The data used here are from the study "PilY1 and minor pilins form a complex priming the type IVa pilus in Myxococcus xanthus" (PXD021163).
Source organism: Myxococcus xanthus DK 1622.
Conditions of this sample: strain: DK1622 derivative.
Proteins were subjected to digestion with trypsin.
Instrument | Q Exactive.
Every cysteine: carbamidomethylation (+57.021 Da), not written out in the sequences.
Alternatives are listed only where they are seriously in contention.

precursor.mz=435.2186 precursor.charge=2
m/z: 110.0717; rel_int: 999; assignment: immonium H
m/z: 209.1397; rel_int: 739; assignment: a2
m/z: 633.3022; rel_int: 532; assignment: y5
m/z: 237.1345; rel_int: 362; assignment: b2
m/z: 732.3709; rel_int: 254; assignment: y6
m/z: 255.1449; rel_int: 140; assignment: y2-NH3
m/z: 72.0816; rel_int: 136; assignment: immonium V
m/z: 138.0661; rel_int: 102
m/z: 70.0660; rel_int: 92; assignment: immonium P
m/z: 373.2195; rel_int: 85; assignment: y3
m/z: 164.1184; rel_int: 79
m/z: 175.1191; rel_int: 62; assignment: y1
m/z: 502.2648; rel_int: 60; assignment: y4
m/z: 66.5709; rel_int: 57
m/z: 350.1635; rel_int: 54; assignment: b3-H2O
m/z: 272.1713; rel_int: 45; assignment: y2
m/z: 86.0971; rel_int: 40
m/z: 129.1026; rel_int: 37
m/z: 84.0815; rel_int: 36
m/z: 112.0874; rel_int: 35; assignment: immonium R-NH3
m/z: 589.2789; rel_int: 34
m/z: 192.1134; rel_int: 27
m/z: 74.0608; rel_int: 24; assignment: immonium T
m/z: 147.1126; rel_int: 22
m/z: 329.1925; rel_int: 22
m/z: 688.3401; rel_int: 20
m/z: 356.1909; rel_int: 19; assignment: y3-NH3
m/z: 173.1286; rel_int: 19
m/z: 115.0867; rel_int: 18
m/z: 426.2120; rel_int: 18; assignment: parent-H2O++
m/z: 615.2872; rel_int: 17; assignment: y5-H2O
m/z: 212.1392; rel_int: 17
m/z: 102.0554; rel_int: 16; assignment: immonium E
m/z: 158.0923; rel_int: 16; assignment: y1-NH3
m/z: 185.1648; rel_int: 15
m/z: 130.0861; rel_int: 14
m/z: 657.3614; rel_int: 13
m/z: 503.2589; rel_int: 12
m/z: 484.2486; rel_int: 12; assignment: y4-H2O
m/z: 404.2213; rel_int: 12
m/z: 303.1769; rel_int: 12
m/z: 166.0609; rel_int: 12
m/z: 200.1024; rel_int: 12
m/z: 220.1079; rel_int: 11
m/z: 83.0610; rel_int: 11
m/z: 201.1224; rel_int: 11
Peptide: HVMETPR
ID confidence: very high, 99%
Formula: C36H60N12O11S
Calculated mass: 868.4225 Da
Mass error: +0.1 ppm
Bond coverage: 6 of 6
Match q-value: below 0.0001
Order taken from the database: none